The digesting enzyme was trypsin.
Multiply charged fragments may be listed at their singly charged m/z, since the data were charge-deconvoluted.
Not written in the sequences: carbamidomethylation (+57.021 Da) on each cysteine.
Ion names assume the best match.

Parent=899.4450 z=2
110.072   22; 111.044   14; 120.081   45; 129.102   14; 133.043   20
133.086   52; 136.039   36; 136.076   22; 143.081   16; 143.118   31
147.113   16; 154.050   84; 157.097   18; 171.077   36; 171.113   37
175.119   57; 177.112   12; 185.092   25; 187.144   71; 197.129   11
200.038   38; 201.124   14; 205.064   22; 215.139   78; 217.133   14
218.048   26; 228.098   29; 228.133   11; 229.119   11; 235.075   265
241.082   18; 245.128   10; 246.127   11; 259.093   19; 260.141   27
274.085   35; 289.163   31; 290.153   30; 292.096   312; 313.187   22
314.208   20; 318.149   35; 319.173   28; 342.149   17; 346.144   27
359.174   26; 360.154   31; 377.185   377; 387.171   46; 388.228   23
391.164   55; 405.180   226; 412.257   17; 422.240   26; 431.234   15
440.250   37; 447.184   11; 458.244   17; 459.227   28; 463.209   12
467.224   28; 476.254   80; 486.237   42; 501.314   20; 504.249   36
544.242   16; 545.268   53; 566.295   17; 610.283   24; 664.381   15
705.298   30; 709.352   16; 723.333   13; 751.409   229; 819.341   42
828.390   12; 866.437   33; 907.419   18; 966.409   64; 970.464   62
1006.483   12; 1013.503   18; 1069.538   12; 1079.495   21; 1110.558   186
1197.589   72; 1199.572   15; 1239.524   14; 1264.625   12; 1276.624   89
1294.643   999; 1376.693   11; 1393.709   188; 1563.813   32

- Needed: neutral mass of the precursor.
  (m/z − 1.00728) × 2 = 1796.875 Da.

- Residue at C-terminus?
  R (arginine).

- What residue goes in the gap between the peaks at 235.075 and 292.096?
  Between the peaks lies a gap of 57.021, matching glycine (G), for which the residue mass is 57.021.

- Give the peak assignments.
  y1 +R (175.119); y2 +N (289.163); y3 +V (388.228); y4 +L (501.314); y5 +Y (664.381); y6 +S (751.409); y7 +D (866.437); y8 +F (1013.503); y9 +P (1110.558); y10 +S (1197.589); y11 +P (1294.643); y12 +V (1393.709); y14 +GI (1563.813); b2 +SM[+15.9949] (235.075); b3 +G (292.096); b4 +I (405.180); b5 +V (504.249); y11-18 (1276.624); y12-17 (1376.693); b2-64 (171.077); b3-64 (228.098); b3-18 (274.085); b4-18 (387.171); b5-64 (440.250); b5-18 (486.237); a4 (377.185); a5 (476.254); internal-GI-28 (143.118); internal-PS-28 (157.097); internal-GI (171.113); internal-PS (185.092); internal-VP (197.129); internal-M[+15.9949]G (205.064); internal-PF-28 (217.133); internal-PF (245.128); internal-M[+15.9949]GI (318.149); internal-PFD (360.154); internal-PSPFD (544.242); internal-PFDSYL (723.333); Imm-F (120.081); Imm-Y (136.076)

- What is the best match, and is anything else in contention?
  #1 SM[+15.9949]GIVPSPFDSYLVNR - 0.99

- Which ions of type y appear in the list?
  y1, y2, y3, y4, y5, y6, y7, y8, y9, y10, y11, y12 and y14.